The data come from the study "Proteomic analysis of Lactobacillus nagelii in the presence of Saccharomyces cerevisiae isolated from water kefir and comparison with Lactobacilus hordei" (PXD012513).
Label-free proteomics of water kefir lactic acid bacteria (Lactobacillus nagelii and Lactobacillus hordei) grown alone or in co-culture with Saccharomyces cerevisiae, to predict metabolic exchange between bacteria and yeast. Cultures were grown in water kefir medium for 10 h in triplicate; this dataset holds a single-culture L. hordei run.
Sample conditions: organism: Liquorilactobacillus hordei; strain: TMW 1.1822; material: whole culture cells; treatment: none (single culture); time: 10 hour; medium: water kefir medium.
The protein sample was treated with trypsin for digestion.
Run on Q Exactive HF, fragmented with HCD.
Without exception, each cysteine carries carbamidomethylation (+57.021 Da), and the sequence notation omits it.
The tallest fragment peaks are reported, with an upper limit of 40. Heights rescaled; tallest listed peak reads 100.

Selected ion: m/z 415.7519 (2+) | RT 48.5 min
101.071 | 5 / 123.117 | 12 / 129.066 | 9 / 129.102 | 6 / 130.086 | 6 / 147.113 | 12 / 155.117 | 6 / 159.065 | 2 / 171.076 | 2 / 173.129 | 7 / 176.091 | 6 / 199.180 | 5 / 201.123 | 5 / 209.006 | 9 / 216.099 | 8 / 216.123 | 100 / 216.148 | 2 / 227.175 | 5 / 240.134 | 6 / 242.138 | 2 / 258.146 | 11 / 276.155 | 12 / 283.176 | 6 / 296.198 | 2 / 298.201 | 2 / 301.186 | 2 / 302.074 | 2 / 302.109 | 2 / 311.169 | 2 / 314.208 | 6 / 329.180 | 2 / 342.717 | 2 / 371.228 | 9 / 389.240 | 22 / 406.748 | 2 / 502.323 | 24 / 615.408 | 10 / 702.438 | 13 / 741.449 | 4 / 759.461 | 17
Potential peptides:
1. AGSLIIEK, 99%
Elemental formula: C37H67N9O12 | Calculated monoisotopic mass: 829.4909 Da | Intensity explained: 57% | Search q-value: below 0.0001 | Neutral mass: 829.489 Da | Order taken from the database: none
Annotation: 502.323 y4; 389.240 y3; 759.461 y7; 702.438 y6; 276.155 y2; 147.113 y1; 258.146 y2-H2O; 615.408 y5; 129.066 b2; 371.228 y3-H2O; 216.099 b3; 173.129 internal-SL-CO; 314.208 internal-SLI; 129.102 y1-H2O; 130.086 y1-NH3; 101.071 a2; 199.180 internal-LI-CO; 201.123 internal-SL; 227.175 internal-LI; 741.449 y7-H2O; 311.169 b4-H2O; 329.180 b4; 296.198 internal-SLI-H2O; 342.717 y6-H2O++; 406.748 precursor-H2O++; 301.186 a4